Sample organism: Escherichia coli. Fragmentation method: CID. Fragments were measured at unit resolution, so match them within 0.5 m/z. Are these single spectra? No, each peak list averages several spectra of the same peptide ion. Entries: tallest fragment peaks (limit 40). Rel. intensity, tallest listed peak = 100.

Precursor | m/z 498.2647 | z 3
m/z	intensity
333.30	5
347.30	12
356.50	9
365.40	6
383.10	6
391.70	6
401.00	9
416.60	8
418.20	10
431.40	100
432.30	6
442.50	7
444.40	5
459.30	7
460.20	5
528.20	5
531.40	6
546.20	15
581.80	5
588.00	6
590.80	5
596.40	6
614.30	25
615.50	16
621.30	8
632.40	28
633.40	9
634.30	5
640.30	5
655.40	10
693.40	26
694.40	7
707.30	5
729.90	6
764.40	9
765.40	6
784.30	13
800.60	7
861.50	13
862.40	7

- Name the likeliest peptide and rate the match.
  1) QAIFATPAFQVDGK	confident

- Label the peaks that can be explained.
  y8^2 at 431.40, b6 at 632.40, y6 at 693.40, b6-H2O at 614.30, y5 at 546.20, y8 at 861.50, y6^2 at 347.30, y4 at 418.20, b7-H2O^2 at 356.50, b6+i at 633.40, y7 at 764.40, b8^2 at 401.00, y8+i at 862.40, b8 at 800.60, y6+i at 694.40, b5 at 531.40, b7^2 at 365.40, b11^2 at 588.00, y11^2 at 590.80

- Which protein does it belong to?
  Periplasmic chaperone PpiD (ppiD, P0ADY1), residues 119 to 132.